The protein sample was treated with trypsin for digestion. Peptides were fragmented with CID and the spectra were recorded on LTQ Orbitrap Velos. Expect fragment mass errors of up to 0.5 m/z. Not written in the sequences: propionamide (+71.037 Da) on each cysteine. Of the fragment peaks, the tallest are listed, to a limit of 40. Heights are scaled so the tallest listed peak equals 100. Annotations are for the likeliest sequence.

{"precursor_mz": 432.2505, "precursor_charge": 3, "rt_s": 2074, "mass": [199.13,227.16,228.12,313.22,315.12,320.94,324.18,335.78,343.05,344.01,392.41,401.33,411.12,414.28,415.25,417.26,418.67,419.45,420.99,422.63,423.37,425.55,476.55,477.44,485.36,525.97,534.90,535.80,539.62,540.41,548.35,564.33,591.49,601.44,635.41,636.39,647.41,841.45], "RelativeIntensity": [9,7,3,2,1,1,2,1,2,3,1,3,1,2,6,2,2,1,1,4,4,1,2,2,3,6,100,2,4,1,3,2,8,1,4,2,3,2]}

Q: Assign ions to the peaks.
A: y8²⁺ at 485.36, y9²⁺ at 534.90, y10²⁺ at 591.49, b2 at 227.16, a2 or y3²⁺ at 199.13

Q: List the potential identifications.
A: LIVQTDVELHK (prob. 0.99)

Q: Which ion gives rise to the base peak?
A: The m/z 534.90 peak is y9²⁺, meaning the last 9 residues (VQTDVELHK), charge 2+.

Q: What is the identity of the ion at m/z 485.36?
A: The ion observed at m/z 485.36 is y8²⁺. It represents the last 8 residues (QTDVELHK), charge 2+.